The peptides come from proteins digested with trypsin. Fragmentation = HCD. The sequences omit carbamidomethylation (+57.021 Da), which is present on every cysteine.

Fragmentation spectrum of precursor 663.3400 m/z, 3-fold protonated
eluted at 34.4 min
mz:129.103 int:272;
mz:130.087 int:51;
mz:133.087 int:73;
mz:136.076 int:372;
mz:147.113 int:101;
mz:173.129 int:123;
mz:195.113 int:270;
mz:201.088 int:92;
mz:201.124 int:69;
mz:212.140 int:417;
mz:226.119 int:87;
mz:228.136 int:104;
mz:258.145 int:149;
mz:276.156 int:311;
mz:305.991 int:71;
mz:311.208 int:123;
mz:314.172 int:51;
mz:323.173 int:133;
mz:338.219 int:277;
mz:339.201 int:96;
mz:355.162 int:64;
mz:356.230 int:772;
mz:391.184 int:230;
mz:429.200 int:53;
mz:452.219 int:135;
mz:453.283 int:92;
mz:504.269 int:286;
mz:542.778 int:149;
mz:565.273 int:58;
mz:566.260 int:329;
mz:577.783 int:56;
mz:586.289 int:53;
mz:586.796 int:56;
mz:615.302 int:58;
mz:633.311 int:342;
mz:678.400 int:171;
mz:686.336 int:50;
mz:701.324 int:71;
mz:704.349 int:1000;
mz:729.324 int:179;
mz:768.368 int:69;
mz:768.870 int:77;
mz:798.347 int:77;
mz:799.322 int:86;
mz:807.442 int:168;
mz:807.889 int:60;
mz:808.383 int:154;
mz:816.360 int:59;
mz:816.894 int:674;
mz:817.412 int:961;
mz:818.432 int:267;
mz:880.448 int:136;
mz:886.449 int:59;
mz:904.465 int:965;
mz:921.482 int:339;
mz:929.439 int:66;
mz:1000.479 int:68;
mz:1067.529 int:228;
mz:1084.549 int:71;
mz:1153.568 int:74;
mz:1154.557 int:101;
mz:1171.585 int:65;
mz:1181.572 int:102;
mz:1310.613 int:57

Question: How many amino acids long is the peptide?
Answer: A total of 17 residues.

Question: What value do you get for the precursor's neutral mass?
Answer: With 1.00728 as the proton mass, (m/z − 1.00728) × 3 = 1986.998 Da.

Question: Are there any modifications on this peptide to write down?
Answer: Yes, deamidation on Q7.

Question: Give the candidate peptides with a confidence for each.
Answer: KVQPPQQ[Deamidated]NYSLAELDEK [firm, 98%]

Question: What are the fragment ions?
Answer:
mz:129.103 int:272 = y1-H2O;
mz:130.087 int:51 = y1-NH3;
mz:133.087 int:73 = ?;
mz:136.076 int:372 = immonium Y;
mz:147.113 int:101 = y1;
mz:173.129 int:123 = SL-CO internal;
mz:195.113 int:270 = PP internal;
mz:201.088 int:92 = AE internal;
mz:201.124 int:69 = SL internal;
mz:212.140 int:417 = ?;
mz:226.119 int:87 = QP internal;
mz:228.136 int:104 = VQ internal;
mz:258.145 int:149 = y2-H2O;
mz:276.156 int:311 = y2;
mz:305.991 int:71 = ?;
mz:311.208 int:123 = ?;
mz:314.172 int:51 = LAE internal;
mz:323.173 int:133 = QPP internal;
mz:338.219 int:277 = b3-H2O;
mz:339.201 int:96 = b3-NH3;
mz:355.162 int:64 = PQQ[Deamidated] internal;
mz:356.230 int:772 = b3;
mz:391.184 int:230 = y3;
mz:429.200 int:53 = AELD internal;
mz:452.219 int:135 = PPQQ[Deamidated] internal;
mz:453.283 int:92 = b4;
mz:504.269 int:286 = y4;
mz:542.778 int:149 = b9 2+;
mz:565.273 int:58 = ?;
mz:566.260 int:329 = PPQQ[Deamidated]N internal;
mz:577.783 int:56 = b10-NH3 2+;
mz:586.289 int:53 = b10 2+;
mz:586.796 int:56 = b10 2+ M+1;
mz:615.302 int:58 = y5-H2O;
mz:633.311 int:342 = y5;
mz:678.400 int:171 = b6;
mz:686.336 int:50 = y6-H2O;
mz:701.324 int:71 = ?;
mz:704.349 int:1000 = y6;
mz:729.324 int:179 = PPQQ[Deamidated]NY internal;
mz:768.368 int:69 = y13 2+;
mz:768.870 int:77 = y13 2+ M+1;
mz:798.347 int:77 = ?;
mz:799.322 int:86 = ?;
mz:807.442 int:168 = b7;
mz:807.889 int:60 = y14-H2O 2+;
mz:808.383 int:154 = y14-NH3 2+;
mz:816.360 int:59 = ?;
mz:816.894 int:674 = y14 2+;
mz:817.412 int:961 = ?;
mz:818.432 int:267 = ?;
mz:880.448 int:136 = ?;
mz:886.449 int:59 = y8-H2O;
mz:904.465 int:965 = y8;
mz:921.482 int:339 = b8;
mz:929.439 int:66 = ?;
mz:1000.479 int:68 = ?;
mz:1067.529 int:228 = y9;
mz:1084.549 int:71 = b9;
mz:1153.568 int:74 = b10-H2O;
mz:1154.557 int:101 = b10-NH3;
mz:1171.585 int:65 = b10;
mz:1181.572 int:102 = y10;
mz:1310.613 int:57 = y11

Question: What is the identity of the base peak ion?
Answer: Peak m/z 704.349 -> y6: the last 6 residues (AELDEK), charge 1+.

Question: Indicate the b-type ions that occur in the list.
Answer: b3, b4, b6, b7, b8, b9 and b10.

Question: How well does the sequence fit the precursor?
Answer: A theoretical m/z of 663.3372 puts the error at +4.2 ppm.

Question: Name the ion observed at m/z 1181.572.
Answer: Assignment for m/z 1181.572: y10, i.e. the last 10 residues (NYSLAELDEK), charge 1+.